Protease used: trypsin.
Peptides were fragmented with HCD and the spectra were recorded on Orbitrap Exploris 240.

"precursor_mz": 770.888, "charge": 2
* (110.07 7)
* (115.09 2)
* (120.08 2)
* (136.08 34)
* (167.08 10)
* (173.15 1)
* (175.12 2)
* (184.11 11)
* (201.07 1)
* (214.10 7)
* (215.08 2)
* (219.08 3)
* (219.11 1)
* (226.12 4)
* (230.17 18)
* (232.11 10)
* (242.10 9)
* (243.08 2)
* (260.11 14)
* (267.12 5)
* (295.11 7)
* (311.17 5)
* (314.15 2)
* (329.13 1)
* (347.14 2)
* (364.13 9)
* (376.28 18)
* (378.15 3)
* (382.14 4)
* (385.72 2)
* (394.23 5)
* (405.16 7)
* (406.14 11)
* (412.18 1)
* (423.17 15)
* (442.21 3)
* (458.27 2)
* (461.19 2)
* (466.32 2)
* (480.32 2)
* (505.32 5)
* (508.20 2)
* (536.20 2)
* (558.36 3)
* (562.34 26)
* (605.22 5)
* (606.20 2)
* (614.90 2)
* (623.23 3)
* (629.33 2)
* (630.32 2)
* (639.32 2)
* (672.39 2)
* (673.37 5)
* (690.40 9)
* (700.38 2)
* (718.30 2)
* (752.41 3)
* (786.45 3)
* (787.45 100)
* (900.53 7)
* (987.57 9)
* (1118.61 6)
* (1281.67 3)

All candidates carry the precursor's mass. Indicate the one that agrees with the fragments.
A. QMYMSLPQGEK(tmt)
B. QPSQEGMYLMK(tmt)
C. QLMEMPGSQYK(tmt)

A, i.e. QMYMSLPQGEK(tmt).

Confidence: confident, 99%
Fragment annotation: 136.08 = immonium Y, 201.07 = MS-H2O internal, 219.08 = MS internal, 226.12 = PQ internal, 230.17 = cleaved tag, 232.11 = a2+, 242.10 = b2-H2O+, 243.08 = b2-NH3+, 260.11 = b2+, 267.12 = MY-CO internal, 295.11 = MY internal, 364.13 = YMS-H2O internal, 376.28 = y1+, 382.14 = YMS internal, 385.72 = y5-NH3++, 394.23 = y5++, 405.16 = b3-H2O+, 406.14 = b3-NH3+, 412.18 = PQGE internal, 423.17 = b3+, 505.32 = y2+, 536.20 = b4-H2O+, 562.34 = y3+, 623.23 = b5-H2O+, 672.39 = y4-H2O+, 673.37 = y4-NH3+, 690.40 = y4+, 787.45 = y5+, 900.53 = y6+, 987.57 = y7+, 1118.61 = y8+, 1281.67 = y9+